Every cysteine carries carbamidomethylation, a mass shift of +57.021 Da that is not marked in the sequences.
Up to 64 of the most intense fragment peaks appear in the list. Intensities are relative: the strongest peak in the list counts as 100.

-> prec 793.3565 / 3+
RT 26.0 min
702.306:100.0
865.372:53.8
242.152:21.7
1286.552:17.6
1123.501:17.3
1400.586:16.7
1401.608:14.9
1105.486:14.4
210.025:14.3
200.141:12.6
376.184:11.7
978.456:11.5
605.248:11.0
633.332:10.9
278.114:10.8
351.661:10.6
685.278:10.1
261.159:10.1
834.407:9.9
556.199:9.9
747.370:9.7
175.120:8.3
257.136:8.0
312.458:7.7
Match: KEDFINSSDSYNIYPNDNDK
Chance of being right: 0.99
Mods: none
Calculated mass: 2377.0346 Da
Share of listed intensity explained: 79%
Precursor neutral mass: 2377.048 Da
Fragment ions: internal FI 261.159, internal YN 278.114, y6++ 351.661, y3 376.184, internal PNDND 556.199, y5 605.248, b5 633.332, y6-NH3 685.278, y6 702.306, b6 747.370, b7 834.407, y7 865.372, y8 978.456, b10-H2O 1105.486, b10 1123.501, b11 1286.552, b12 1400.586

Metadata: The sample: organism: Plasmodium falciparum; strain: NF54; extract: streptavidin pull-down of biotinylated proteins; method: nanoLC-MS/MS Orbitrap Exploris 480 DDA positive mode. The peptides come from proteins digested with trypsin. The spectra were recorded with HCD fragmentation.